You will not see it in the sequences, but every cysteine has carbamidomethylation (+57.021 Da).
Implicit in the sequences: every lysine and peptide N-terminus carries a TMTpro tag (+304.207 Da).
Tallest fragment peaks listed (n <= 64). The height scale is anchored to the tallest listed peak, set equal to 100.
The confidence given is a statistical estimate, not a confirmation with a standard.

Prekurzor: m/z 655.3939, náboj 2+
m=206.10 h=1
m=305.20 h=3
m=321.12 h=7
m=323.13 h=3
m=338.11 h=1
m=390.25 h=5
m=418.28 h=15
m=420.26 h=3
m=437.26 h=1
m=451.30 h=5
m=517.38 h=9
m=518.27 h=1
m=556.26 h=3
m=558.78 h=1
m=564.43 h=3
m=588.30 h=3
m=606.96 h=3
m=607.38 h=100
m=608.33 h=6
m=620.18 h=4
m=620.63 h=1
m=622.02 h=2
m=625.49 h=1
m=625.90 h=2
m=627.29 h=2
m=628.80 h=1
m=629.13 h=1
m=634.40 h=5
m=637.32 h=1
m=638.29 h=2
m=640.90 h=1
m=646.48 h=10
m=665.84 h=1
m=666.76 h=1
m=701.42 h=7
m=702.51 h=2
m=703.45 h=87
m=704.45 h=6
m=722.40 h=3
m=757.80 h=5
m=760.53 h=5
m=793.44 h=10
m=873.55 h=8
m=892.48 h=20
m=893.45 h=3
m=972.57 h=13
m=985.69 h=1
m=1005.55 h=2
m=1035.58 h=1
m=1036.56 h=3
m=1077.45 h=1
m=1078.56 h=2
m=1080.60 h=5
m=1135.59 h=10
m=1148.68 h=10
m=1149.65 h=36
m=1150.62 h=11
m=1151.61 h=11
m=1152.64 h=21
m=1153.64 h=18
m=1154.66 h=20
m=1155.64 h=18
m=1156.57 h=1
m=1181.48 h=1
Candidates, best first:
1. LVADGLVYR - 99%
Monoisotopic mass: 1308.7726 Da | Precursor error: +0.5 ppm | Intensity explained: 57% | Backbone bonds with an ion: 8 of 8 | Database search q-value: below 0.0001 | Organism: Streptomyces formicae | Observed mass: 1308.773 Da
Peak assignments: 437.26 (y3) | 607.38 (y5) | 722.40 (y6) | 793.44 (y7) | 892.48 (y8) | 418.28 (b1) | 517.38 (b2) | 588.30 (b3) | 703.45 (b4) | 760.53 (b5) | 873.55 (b6) | 972.57 (b7) | 1135.59 (b8) | 321.12 (y2-NH3) | 420.26 (y3-NH3) | 390.25 (a1) | 646.48 (precursor-H2O^2+) | 518.27 (b2 iso1) | 608.33 (y5 iso1) | 893.45 (y8 iso1)

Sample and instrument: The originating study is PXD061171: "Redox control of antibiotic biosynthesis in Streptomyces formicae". Sample origin: Streptomyces formicae. Experimental condition: material: whole-cell biomass; medium: SFM agar; time: 5 days growth. Digestion was done with trypsin. Recorded with CID fragmentation (instrument: Orbitrap Eclipse). Fragment m/z values are accurate only to about 0.5.